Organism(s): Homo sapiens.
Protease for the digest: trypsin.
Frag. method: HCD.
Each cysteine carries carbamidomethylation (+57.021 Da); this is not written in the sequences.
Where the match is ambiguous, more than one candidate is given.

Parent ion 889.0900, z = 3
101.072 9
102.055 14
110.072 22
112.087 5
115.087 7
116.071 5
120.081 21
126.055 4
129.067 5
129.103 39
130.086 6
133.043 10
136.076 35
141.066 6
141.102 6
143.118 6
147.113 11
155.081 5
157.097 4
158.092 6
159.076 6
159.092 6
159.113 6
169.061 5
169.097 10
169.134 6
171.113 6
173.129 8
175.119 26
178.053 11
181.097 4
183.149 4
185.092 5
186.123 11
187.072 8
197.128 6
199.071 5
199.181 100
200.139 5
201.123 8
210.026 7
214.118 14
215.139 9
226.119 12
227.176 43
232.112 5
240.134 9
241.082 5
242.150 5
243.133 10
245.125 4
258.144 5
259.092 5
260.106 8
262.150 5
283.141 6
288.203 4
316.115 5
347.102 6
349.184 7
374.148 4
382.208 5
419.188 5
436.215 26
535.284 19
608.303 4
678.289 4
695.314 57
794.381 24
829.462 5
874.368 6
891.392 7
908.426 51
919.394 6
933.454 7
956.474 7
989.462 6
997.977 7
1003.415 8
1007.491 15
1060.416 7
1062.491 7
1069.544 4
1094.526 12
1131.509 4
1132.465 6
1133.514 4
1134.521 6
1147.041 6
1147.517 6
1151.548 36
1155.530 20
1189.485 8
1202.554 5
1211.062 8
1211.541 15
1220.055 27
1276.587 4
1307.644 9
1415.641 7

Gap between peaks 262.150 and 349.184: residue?
With a residue mass of 87.032, serine (S) matches the gap of 87.034.

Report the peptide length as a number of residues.
24 residues long.

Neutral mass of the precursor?
Multiplying (m/z − 1.00728) by 3 gives a neutral mass of 2664.248 Da.

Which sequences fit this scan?
LLEGEEQ(deam)RLCEGVGSVNVCVSSSR 99%

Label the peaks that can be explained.
102.06,E immonium
112.09,R-NH3 immonium
129.10,internal-GV-CO
133.04,C(cam) immonium
157.10,internal-GV
158.09,y_1-NH3
159.08,internal-EG-CO
169.06,internal-EG-H2O
175.12,y_1
186.12,internal-VN-CO
187.07,internal-EG
199.18,a_2
214.12,internal-VN
215.14,internal-LE-CO
227.18,b_2
232.11,internal-VC-CO
241.08,internal-EE-H2O
243.13,internal-LE
245.13,y_2-NH3
259.09,internal-EE
260.11,internal-VC
262.15,y_2
316.12,internal-EGE
347.10,internal-CEG
349.18,y_3
374.15,internal-NVC
419.19,y_4-NH3
436.22,y_4
535.28,y_5
678.29,y_6-NH3
695.31,y_6
794.38,y_7
891.39,y_8-NH3
908.43,y_8
933.45,y_17++
956.47,b_8
989.46,y_18-NH3++
997.98,y_18++
1007.49,y_9
1062.49,y_19++
1069.54,b_9
1094.53,y_10
1134.52,y_11-NH3
1151.55,y_11
1155.53,y_21++
1202.55,b_22++
1211.06,y_22-H2O++
1211.54,y_22-NH3++
1220.06,y_22++
1276.59,y_23++
1307.64,y_13
1415.64,b_12

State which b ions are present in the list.
b2, b8, b9, b12 and b22.